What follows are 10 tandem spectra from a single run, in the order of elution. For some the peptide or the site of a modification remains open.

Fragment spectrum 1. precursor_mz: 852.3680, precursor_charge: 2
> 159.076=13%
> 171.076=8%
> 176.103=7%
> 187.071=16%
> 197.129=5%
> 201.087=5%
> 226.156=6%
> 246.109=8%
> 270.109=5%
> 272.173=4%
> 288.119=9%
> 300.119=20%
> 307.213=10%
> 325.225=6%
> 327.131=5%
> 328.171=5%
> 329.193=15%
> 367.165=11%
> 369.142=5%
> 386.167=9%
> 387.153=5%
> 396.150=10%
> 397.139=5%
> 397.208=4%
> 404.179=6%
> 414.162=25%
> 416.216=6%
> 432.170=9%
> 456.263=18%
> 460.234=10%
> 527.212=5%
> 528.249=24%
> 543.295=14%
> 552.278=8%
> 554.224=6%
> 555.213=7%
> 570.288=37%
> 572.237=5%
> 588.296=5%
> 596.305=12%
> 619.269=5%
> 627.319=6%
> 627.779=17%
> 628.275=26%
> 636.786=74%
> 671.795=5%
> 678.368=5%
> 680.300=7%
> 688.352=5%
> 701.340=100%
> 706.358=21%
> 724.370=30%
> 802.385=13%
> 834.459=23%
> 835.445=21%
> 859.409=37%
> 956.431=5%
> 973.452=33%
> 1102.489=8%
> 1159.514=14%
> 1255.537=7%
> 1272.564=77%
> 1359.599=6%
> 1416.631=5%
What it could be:
1. GETGSP[Oxidation]GENGTP[Oxidation]GAMGPR [90%]
Mods: oxidation on P6 and oxidation on P12 | Intensity explained: 66% | Backbone bonds with an ion: 14 of 17 | Observed mass: 1702.721 Da
Assignments:
272.17 → y2
329.19 → y3
460.23 → y4
588.30 → y6
701.34 → y7
802.39 → y8
859.41 → y9
973.45 → y10
1102.49 → y11
1159.51 → y12
1272.56 → y13
636.79 → y13(2+)
1359.60 → y14
680.30 → y14(2+)
1416.63 → y15
187.07 → b2
288.12 → b3
432.17 → b5
956.43 → y10-17
1255.54 → y13-17
627.78 → y13-18(2+)
628.28 → y13-17(2+)
671.80 → y14-17(2+)
270.11 → b3-18
327.13 → b4-18
414.16 → b5-18
527.21 → b6-18
159.08 → a2
404.18 → a5
171.08 → internal P[Oxidation]G
201.09 → internal SP[Oxidation]
246.11 → internal TGS
300.12 → internal P[Oxidation]GE
386.17 → internal NGTP[Oxidation]
387.15 → internal SP[Oxidation]GE

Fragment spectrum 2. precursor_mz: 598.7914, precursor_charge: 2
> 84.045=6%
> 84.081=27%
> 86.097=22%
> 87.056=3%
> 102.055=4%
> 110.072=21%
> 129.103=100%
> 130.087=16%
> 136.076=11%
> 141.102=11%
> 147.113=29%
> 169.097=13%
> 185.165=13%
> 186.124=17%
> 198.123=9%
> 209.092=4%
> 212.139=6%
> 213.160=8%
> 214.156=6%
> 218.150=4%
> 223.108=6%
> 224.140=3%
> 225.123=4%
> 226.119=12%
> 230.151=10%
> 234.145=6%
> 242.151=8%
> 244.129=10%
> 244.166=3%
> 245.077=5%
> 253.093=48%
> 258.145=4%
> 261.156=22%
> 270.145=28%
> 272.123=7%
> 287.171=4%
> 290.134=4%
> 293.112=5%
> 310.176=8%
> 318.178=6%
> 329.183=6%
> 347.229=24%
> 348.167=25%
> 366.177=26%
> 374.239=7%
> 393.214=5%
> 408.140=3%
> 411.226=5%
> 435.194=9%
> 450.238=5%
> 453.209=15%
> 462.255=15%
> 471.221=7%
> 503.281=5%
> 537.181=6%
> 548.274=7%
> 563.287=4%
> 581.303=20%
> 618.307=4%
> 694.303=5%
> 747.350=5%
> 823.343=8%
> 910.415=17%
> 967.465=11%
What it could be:
1. TKGYEDEINK [99%]
Mods: none | Intensity explained: 48% | Backbone bonds with an ion: 9 of 9 | Observed mass: 1195.568 Da
Assignments:
147.11 → y1
261.16 → y2
374.24 → y3
503.28 → y4
618.31 → y5
747.35 → y6
910.42 → y7
548.27 → y9(2+)
230.15 → b2
287.17 → b3
450.24 → b4
694.30 → b6
823.34 → b7
129.10 → y1-18
130.09 → y1-17
244.13 → y2-17
212.14 → b2-18
270.15 → b3-17
408.14 → internal YED
537.18 → internal YEDE
84.05 → Imm-E-18
84.08 → Imm-K-17
86.10 → Imm-L/I
87.06 → Imm-N
102.06 → Imm-E
136.08 → Imm-Y

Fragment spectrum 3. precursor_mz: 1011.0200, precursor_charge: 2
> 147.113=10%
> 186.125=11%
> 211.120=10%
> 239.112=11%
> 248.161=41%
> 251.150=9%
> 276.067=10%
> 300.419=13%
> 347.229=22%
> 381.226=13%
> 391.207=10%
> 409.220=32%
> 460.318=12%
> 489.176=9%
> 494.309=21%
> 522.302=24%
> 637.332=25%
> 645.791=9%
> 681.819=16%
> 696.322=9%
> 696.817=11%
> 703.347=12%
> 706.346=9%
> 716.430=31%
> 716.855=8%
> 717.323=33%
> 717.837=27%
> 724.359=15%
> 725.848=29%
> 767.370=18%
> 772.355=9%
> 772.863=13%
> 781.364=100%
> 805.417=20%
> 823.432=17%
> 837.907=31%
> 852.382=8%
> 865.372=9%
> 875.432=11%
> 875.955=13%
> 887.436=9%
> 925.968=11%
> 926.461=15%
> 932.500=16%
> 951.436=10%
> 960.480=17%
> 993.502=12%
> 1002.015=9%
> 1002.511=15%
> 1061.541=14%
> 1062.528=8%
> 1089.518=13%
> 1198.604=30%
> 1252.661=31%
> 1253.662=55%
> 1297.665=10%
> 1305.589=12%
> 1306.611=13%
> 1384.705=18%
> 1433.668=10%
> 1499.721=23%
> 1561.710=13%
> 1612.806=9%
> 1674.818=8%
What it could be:
1. AVTHLDSVHETDGAQLVTK [99%]
Mods: none | Intensity explained: 70% | Backbone bonds with an ion: 16 of 18 | Observed mass: 2020.025 Da
Assignments:
147.11 → y1
248.16 → y2
347.23 → y3
460.32 → y4
716.43 → y7
932.50 → y9
1061.54 → y10
1198.60 → y11
1297.67 → y12
1384.71 → y13
1499.72 → y14
1612.81 → y15
875.43 → y16(2+)
925.97 → y17(2+)
409.22 → b4
522.30 → b5
637.33 → b6
724.36 → b7
823.43 → b8
960.48 → b9
1089.52 → b10
1305.59 → b12
681.82 → b13(2+)
1433.67 → b14
717.32 → b14(2+)
1561.71 → b15
781.36 → b15(2+)
1674.82 → b16
837.91 → b16(2+)
887.44 → b17(2+)
391.21 → b4-18
706.35 → b7-18
805.42 → b8-18
772.36 → b15-18(2+)
772.86 → b15-17(2+)
381.23 → a4
494.31 → a5
1002.02 → parent-18(2+)
1002.51 → parent-17(2+)
211.12 → internal TH-28
239.11 → internal TH
251.15 → internal HL

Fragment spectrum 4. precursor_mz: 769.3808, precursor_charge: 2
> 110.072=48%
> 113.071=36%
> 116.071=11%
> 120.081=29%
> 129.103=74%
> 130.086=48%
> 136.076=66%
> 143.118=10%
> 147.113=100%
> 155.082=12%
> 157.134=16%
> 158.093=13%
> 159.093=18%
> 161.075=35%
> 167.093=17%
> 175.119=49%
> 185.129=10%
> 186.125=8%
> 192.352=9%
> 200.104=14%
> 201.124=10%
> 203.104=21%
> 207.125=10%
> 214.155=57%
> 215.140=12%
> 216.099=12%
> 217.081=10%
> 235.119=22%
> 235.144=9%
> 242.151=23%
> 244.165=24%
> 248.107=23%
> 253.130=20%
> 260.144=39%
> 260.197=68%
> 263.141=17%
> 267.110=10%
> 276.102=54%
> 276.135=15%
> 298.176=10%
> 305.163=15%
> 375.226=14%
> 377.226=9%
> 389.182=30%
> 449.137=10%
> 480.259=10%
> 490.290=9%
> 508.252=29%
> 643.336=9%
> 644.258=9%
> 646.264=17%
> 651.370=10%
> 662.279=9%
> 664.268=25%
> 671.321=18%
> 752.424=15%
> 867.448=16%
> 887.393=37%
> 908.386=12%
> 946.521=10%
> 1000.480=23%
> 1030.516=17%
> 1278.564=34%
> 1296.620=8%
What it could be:
1. [Carbamidomethyl]-ALEHYTDLYDIK [65%]
Observed mass: 1536.747 Da
Assignments:
147.11 → y1
260.20 → y2
375.23 → y3
651.37 → y5
867.45 → y7
1030.52 → y8
1296.62 → y10
242.15 → b2
508.25 → b4
671.32 → b5
887.39 → b7
1000.48 → b8
1278.56 → b10
129.10 → y1-18
130.09 → y1-17
214.16 → a2
480.26 → a4
217.08 → internal TD
267.11 → internal EH
110.07 → Imm-H
136.08 → Imm-Y

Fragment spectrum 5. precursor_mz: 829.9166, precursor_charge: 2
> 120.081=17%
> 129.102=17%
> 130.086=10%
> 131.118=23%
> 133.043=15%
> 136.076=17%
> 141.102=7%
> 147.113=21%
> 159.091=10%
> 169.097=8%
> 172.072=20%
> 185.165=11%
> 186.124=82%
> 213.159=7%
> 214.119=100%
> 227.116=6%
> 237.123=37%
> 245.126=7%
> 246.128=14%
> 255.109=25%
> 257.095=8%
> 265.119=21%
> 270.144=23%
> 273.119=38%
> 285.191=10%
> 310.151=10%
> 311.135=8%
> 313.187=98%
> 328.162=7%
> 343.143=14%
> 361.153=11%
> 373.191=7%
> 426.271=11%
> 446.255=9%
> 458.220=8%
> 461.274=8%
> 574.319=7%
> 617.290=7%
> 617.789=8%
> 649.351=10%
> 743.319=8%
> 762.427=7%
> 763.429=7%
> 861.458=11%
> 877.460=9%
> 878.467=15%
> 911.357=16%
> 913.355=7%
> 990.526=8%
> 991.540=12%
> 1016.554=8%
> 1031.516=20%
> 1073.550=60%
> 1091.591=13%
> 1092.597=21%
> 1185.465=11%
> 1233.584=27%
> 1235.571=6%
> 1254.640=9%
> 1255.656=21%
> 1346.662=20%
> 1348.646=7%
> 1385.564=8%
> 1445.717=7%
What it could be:
1. GNTMYTLDLSTNTVK isolated at M+1 [90%]
Mods: none | Intensity explained: 23% | Backbone bonds with an ion: 9 of 14 | Observed mass: 1657.819 Da (M+1 peak)
Assignments:
147.11 → y1
461.27 → y4
649.35 → y6
762.43 → y7
877.46 → y8
1091.59 → y10
1254.64 → y11
172.07 → b2
273.12 → b3
129.10 → y1-18
130.09 → y1-17
255.11 → b3-18
245.13 → a3
136.08 → Imm-Y
763.43 → y7 iso1
878.47 → y8 iso1
1092.60 → y10 iso1

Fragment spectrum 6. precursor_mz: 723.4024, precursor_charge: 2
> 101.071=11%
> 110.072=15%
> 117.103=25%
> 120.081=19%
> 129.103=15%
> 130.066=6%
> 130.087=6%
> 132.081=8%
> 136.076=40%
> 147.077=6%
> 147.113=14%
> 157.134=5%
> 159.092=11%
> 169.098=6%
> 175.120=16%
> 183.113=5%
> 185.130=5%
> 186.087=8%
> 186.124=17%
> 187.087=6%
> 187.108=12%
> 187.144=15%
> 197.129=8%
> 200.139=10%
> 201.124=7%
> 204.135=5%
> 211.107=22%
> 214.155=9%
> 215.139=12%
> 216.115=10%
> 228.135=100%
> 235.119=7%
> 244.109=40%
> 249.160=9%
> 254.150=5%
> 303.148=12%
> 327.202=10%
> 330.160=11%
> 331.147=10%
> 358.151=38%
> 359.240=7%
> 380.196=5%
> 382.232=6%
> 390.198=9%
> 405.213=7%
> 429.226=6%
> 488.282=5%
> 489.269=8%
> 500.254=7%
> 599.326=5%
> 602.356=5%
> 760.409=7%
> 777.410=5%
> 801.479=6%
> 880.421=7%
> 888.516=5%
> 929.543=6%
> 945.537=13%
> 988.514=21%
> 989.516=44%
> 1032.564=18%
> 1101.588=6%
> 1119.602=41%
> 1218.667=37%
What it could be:
1. VQVSSGSSLLEALR [99%]
Mods: none | Intensity explained: 35% | Backbone bonds with an ion: 9 of 13 | Observed mass: 1444.790 Da
Assignments:
175.12 → y1
359.24 → y3
488.28 → y4
801.48 → y7
888.52 → y8
945.54 → y9
1032.56 → y10
1119.60 → y11
1218.67 → y12
228.14 → b2
327.20 → b3
1101.59 → y11-18
211.11 → b2-17
200.14 → a2
101.07 → Imm-Q

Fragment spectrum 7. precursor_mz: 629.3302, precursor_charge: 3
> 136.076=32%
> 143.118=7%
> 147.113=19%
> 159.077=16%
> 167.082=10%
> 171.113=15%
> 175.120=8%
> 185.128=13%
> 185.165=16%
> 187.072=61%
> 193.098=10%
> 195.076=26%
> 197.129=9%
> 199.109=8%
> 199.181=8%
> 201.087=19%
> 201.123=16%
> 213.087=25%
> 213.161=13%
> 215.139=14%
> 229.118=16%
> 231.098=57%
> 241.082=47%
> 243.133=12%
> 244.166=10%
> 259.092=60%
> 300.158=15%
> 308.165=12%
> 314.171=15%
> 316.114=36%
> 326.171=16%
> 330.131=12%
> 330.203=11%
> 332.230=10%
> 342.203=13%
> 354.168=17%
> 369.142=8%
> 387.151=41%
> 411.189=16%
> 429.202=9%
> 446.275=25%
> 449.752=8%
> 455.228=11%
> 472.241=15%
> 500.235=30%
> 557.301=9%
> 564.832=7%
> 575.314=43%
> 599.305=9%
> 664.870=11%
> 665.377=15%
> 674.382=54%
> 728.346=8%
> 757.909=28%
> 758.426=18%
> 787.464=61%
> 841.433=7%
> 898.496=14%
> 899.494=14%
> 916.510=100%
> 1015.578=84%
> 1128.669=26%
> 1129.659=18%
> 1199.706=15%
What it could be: none found
Observed mass: 1884.969 Da

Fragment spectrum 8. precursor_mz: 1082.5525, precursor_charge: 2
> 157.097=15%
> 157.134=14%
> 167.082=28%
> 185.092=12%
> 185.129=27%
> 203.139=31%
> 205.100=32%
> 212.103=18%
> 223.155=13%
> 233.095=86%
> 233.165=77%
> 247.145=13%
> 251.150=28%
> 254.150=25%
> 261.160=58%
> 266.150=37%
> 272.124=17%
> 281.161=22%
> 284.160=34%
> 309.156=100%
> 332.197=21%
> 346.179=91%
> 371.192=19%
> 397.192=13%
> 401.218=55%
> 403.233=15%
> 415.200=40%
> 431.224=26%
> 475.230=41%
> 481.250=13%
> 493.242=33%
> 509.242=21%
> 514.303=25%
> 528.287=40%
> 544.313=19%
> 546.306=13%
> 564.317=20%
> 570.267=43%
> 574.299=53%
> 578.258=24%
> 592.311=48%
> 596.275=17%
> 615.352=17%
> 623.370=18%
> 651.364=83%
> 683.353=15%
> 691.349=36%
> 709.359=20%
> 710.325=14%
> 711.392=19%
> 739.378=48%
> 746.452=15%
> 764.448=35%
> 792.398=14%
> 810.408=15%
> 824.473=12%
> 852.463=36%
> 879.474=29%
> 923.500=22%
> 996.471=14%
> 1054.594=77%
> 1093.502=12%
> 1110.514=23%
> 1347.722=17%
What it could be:
1. TMLYSITADNPPNPSVFIAL [99%]
Mods: none | Intensity explained: 43% | Backbone bonds with an ion: 10 of 19 | Observed mass: 2163.090 Da
Assignments:
203.14 → y2
746.45 → y7
1054.59 → y10
233.10 → b2
346.18 → b3
509.24 → b4
596.28 → b5
709.36 → b6
810.41 → b7
996.47 → b9
1110.51 → b10
185.13 → y2-18
691.35 → b6-18
792.40 → b7-18
205.10 → a2
481.25 → a4
266.15 → internal PSV-18
284.16 → internal PSV
309.16 → internal NPP
332.20 → internal FIA
493.24 → internal PPNPS
544.31 → internal PSVFI
592.31 → internal PPNPSV
615.35 → internal PSVFIA

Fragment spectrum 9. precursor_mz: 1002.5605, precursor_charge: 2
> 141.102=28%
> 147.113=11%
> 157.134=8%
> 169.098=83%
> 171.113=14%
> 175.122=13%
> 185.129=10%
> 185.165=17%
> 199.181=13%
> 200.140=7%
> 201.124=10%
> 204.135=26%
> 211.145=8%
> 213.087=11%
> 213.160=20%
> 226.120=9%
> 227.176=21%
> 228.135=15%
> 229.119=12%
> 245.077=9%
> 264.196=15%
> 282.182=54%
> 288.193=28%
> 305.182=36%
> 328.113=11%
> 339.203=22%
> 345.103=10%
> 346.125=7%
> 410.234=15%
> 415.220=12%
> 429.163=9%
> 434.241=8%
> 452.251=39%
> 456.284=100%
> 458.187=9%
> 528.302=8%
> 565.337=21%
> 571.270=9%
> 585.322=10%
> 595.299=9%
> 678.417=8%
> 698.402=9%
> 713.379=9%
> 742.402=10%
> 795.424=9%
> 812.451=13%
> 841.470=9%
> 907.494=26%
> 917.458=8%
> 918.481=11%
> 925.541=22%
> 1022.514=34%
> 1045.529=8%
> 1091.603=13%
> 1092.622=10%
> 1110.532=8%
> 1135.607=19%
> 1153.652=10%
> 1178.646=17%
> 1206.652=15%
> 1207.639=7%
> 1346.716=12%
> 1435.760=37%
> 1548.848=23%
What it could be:
1. ILVTAEDVLHSWAIPALGV [90%]
Mods: none | Intensity explained: 32% | Backbone bonds with an ion: 8 of 18 | Observed mass: 2003.106 Da
Assignments:
288.19 → y3
456.28 → y5
227.18 → b2
742.40 → b7
841.47 → b8
1091.60 → b10
1178.65 → b11
1435.76 → b13
1548.85 → b14
1346.72 → b12-18
199.18 → a2
282.18 → internal AIP
339.20 → internal PALG

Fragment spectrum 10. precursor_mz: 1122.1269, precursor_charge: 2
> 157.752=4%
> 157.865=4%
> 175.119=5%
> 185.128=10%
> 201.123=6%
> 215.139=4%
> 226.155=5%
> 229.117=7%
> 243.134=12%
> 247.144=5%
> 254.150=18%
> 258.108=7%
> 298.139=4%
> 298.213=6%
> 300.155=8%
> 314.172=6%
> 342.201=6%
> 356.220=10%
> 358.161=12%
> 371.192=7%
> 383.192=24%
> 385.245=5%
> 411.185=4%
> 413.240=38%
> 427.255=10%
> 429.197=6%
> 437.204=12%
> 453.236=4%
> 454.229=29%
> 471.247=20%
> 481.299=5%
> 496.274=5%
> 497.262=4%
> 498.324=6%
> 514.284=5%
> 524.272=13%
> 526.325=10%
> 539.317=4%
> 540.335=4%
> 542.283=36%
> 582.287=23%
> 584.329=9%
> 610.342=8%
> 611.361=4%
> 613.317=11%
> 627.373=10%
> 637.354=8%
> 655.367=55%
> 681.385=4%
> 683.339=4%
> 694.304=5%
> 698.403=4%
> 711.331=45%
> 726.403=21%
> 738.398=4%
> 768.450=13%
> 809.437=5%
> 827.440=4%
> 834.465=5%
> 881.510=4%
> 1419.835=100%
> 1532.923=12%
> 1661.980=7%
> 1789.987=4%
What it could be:
1. [Delta:H(2)C(2)]-LNEAQEIPSGLLALYVLAFR [40%]
Observed mass: 2242.239 Da
Assignments:
175.12 → y1
1419.84 → y13
1532.92 → y14
254.15 → b2
383.19 → b3
454.23 → b4
582.29 → b5
711.33 → b6
437.20 → b4-17
694.30 → b6-17
226.16 → a2
683.34 → a6
185.13 → internal LA
215.14 → internal EI-28
243.13 → internal EI
258.11 → internal QE
298.21 → internal LLA
371.19 → internal QEI
539.32 → internal PSGLLA

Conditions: Recorded for this sample: organism: Leucoraja erinacea (little skate); material: ampullae of Lorenzini hydrogel; extract: tryptic digest, MCX solid phase extraction. Digestion: trypsin. Fragment ions were generated by HCD.